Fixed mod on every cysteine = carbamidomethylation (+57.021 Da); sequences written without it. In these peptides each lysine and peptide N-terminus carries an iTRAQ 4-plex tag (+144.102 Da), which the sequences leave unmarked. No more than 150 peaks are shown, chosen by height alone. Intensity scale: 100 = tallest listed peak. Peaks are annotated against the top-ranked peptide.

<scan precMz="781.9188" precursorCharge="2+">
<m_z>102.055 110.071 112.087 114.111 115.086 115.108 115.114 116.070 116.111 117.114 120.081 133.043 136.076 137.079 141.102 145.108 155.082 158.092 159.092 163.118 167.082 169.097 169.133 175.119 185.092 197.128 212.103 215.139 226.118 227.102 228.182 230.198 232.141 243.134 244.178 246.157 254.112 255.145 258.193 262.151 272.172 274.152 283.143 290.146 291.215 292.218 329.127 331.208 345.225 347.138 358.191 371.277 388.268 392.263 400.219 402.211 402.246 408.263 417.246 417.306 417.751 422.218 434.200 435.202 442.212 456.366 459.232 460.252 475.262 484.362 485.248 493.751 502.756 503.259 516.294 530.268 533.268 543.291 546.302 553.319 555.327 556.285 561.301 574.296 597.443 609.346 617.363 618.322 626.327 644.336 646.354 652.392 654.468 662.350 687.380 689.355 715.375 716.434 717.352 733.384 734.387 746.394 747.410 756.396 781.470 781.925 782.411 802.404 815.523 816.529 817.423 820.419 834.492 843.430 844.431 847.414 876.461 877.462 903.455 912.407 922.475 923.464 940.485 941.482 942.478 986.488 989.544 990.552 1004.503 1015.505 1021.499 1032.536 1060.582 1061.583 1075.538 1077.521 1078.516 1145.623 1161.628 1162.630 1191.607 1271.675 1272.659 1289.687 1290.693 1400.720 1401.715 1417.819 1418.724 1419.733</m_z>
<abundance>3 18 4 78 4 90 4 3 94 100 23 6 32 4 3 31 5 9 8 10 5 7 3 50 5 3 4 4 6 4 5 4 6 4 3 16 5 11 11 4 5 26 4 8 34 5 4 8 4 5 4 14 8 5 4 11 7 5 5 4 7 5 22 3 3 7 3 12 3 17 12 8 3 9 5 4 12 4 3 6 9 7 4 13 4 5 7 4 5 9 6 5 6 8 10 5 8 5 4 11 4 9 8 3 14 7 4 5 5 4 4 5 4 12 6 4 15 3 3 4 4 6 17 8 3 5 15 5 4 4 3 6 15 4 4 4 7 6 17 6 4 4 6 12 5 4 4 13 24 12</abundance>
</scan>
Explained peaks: 102.055 is E immonium, 112.087 is R-NH3 immonium, 114.111 is reporter, 115.108 is reporter, 115.114 is reporter, 116.111 is reporter, 117.114 is reporter, 133.043 is C(cam) immonium, 145.108 is intact tag, 158.092 is y_1-NH3, 175.119 is y_1, 246.157 is a_1, 274.152 is b_1, 329.127 is int CVS-H2O, 347.138 is int CVS, 400.219 is y_3-NH3, 402.211 is b_2, 417.246 is y_3, 475.262 is a_3, 485.248 is b_3-H2O, 503.259 is b_3, 546.302 is a_4, 556.285 is b_4-H2O, 574.296 is b_4, 617.363 is y_5, 687.380 is b_5, 716.434 is y_6, 781.925 is p++, 847.414 is b_6, 876.461 is y_7, 877.462 is y_7 M+1, 989.544 is y_8, 990.552 is y_8 M+1, 1015.505 is b_8-H2O, 1060.582 is y_9, 1061.583 is y_9 M+1, 1161.628 is y_10, 1162.630 is y_10 M+1, 1271.675 is y_11-H2O, 1272.659 is y_11-NH3, 1289.687 is y_11, 1290.693 is y_11 M+1
Proposed sequence: EQTALCVSILER
P(correct): 99%
Elemental formula: C63[13C]3H115N18[15N]O22S
Calculated mass: 1561.8256 Da
Share of listed intensity explained: 49%
Bond coverage: 9 of 11
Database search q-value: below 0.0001
From protein: 26S proteasome non-ATPase regulatory subunit 5 (Psmd5, Q8BJY1)
Protein positions: 59-70
Organism: Mus musculus

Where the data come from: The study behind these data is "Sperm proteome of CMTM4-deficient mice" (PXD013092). This one is from Mus musculus. Conditions of this sample: material: sperm; itraq mix: Cmtm4 knockout and wild type. The digest was prepared with trypsin. Mass spectrometer: Q Exactive.